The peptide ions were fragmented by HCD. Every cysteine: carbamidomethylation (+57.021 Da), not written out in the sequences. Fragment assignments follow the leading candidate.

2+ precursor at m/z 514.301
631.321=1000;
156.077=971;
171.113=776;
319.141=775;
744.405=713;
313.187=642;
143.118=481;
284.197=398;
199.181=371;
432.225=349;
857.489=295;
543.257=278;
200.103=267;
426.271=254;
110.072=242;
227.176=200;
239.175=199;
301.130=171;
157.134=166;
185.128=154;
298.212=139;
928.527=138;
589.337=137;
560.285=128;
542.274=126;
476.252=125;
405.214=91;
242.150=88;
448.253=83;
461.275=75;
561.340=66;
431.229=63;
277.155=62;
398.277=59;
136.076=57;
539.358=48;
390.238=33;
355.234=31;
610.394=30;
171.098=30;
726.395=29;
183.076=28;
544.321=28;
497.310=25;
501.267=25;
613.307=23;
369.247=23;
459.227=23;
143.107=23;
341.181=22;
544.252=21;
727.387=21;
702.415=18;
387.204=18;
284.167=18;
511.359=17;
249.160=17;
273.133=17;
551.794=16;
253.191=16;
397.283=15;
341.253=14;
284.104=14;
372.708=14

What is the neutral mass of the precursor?
M = (m/z − 1.00728) × 2 = 1026.587 Da.

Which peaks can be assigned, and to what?
- 156.077: y1+
- 319.141: y2+
- 432.225: y3+
- 560.285: y4+
- 631.321: y5+
- 744.405: y6+
- 372.708: y6++
- 857.489: y7+
- 928.527: y8+
- 171.113: b2+
- 284.197: b3+
- 397.283: b4+
- 301.130: y2-H2O+
- 542.274: y4-H2O+
- 543.257: y4-NH3+
- 143.118: a2+
- 157.134: internal AI-CO
- 185.128: internal AI
- 199.181: internal IL-CO
- 200.103: internal AQ
- 227.176: internal IL
- 242.150: internal QL
- 249.160: internal LY-CO
- 277.155: internal LY
- 298.212: internal AIL
- 313.187: internal LAQ
- 369.247: internal AILA
- 405.214: internal QLY
- 426.271: internal ILAQ
- 476.252: internal AQLY
- 110.072: immonium H
- 136.076: immonium Y

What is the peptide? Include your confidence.
VAILAQLYH [99%]

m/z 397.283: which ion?
Ion: b4+. m/z: 397.283. Corresponds to the first 4 residues (VAIL), charge 1+.

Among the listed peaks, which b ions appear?
b2, b3 and b4.